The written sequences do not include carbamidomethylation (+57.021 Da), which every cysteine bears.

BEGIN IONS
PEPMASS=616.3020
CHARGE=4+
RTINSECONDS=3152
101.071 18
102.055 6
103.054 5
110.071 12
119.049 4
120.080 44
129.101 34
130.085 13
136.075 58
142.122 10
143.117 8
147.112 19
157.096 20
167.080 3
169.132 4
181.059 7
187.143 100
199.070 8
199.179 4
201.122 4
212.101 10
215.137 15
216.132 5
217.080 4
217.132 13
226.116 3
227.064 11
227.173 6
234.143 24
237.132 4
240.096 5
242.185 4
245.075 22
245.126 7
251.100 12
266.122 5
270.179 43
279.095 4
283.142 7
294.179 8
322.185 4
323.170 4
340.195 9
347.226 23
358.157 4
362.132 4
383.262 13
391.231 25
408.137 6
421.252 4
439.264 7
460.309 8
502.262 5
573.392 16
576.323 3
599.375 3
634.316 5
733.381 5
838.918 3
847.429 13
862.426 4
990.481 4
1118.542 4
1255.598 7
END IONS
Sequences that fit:
- TLEDYFPNKVHQQEVNEPFK [99%]
Modifications: none; Matched intensity: 67%; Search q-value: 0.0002; From protein: Small ribosomal subunit protein uS9 (rpsI, Q53875); Taxon: Streptomyces coelicolor; Residues whose order the peaks leave open: T1-L2, E3-F6, P7-V10, N16-E17
Peak identities: imm(Q) = 101.07; imm(E) = 102.06; imm(H) = 110.07; imm(F) = 120.08; y1-H2O = 129.10; y1-NH3 = 130.09; imm(Y) = 136.08; y1 = 147.11; a2 = 187.14; internal PN = 212.10; b2 = 215.14; internal ED-CO = 217.08; internal FP-CO = 217.13; internal ED-H2O = 227.06; internal VH = 237.13; internal ED = 245.08; internal FP = 245.13; internal DY-CO = 251.10; internal HQ = 266.12; internal DY = 279.10; y2 = 294.18; internal PNK = 340.20; internal LED = 358.16; y3 = 391.23; internal EDY = 408.14; internal PNKV = 439.26; y4-H2O = 502.26; internal PNKVH = 576.32; y5 = 634.32; y6 = 733.38; y14-NH3 2+ = 838.92; y14 2+ = 847.43; y7 = 862.43; y8 = 990.48; y9 = 1118.54; y10 = 1255.60

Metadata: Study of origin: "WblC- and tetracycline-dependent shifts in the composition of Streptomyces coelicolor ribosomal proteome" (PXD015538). The sample material stems from Streptomyces coelicolor A3(2). Recorded for this sample: strain: A3(2); material: 70S ribosome fraction; genotype: wild type; treatment: untreated. Protease used: trypsin. The instrument in this experiment was Q Exactive; ions were fragmented by HCD.